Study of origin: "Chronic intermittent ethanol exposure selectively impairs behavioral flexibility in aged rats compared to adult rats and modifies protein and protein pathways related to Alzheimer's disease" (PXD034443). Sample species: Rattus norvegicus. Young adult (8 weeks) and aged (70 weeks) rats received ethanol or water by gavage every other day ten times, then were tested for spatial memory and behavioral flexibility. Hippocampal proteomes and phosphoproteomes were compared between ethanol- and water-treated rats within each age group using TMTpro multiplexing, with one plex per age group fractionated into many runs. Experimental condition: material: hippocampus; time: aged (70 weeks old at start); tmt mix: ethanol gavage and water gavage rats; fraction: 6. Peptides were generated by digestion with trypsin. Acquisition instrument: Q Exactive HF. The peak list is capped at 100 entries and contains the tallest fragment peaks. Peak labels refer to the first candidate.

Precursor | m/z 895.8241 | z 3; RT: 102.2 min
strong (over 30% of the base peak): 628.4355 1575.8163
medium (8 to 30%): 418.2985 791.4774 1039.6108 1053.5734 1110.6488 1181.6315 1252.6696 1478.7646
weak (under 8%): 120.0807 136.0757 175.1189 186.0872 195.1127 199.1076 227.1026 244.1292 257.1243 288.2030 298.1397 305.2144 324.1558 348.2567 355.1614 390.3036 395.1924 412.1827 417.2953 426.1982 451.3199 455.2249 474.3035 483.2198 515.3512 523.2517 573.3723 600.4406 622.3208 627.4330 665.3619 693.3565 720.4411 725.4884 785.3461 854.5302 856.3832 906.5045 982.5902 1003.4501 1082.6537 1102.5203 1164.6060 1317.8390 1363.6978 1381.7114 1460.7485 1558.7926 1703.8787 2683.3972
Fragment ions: 175.1189 y1 +R, 288.2030 y2 +L, 474.3035 y4 +SV, 573.3723 y5 +V, 720.4411 y6 +F, 791.4774 y7 +A, 906.5045 y8 +D, 1053.5734 y9 +F, 1181.6315 y10 +Q, 1252.6696 y11 +A, 1381.7114 y12 +E, 1478.7646 y13 +P, 1575.8163 y14 +P, 1703.8787 y16 +GA, 418.2985 b1 +[+304.2071]-L, 515.3512 b2 +P, 628.4355 b3 +L, 725.4884 b4 +P, 854.5302 b5 +E, 982.5902 b6 +Q, 1039.6108 b7 +G, 1110.6488 b8 +A, 1164.6060 y10-NH3, 1363.6978 y12-H2O, 1460.7485 y13-H2O, 1558.7926 y14-NH3, 390.3036 a1, 600.4406 a3, 1082.6537 a8, 186.0872 int QG, 195.1127 int PP, 199.1076 int PE-CO, 227.1026 int PE, 257.1243 int QGA, 298.1397 int PEA, 324.1558 int PPE, 355.1614 int PEQ, 395.1924 int APPE, 412.1827 int PEQG, 426.1982 int PEAQ, 483.2198 int PEQGA, 523.2517 int PPEAQ, 622.3208 int PLPEQG, 120.0807 imm. F, 305.2144 whole tag
ID: [+304.2071]-LPLPEQGAPPEAQFDAFVSVLR (confident)
PTMs: a TMTpro tag on the N-terminus
Molecular formula: C118[13C]7H194N28[15N]2O35
Calculated monoisotopic mass: 2684.4498 Da
Precursor error: +0.2 ppm
Backbone bonds with an ion: 20 of 21
Order not shown by the fragments: S19-V20